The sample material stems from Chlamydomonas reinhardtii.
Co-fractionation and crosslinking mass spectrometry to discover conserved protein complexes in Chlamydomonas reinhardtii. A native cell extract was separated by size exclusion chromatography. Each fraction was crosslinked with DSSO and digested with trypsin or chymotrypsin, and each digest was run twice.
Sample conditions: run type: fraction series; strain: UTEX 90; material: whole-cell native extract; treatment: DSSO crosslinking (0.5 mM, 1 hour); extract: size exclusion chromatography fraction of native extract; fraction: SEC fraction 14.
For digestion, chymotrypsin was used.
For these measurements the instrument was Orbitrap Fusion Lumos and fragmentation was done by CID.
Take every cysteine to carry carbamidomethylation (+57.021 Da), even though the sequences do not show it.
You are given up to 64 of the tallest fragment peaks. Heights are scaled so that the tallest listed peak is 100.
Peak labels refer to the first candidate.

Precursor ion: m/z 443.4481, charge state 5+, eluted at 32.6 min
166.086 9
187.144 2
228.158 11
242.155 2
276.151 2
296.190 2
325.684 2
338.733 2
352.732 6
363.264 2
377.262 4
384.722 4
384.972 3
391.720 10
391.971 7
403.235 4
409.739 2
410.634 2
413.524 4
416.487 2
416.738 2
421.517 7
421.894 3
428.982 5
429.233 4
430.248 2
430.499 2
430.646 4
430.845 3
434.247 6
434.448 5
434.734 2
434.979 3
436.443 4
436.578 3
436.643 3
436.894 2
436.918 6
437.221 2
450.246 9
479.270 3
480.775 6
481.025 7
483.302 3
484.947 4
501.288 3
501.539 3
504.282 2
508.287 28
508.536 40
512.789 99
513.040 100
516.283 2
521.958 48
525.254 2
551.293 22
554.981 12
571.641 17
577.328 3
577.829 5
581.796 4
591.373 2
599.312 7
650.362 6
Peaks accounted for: 166.09 y1 +F, 450.25 y4 +RGA, 551.29 y5 +T, 276.15 y5++, 650.36 y6 +V, 325.68 y6++, 483.30 b5, 242.16 b5++, 403.24 b11+++, 479.27 b13+++ +EV, 521.96 b14+++ +Q, 554.98 b15+++ +V
Candidates:
  GVRAVPIRKDDEVQVTRGAF | 90%
Modified residues: none
Chemical formula: C96H161N31O29
Mass error: -1.6 ppm
Matched intensity: 21%
Cleavages seen: 7 of 19
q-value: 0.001
Protein: Uncharacterized protein (CHLRE_01g040000v5, A8HMG7)
Residues: 43-62
Organism: Chlamydomonas reinhardtii
Precursor neutral mass: 2212.204 Da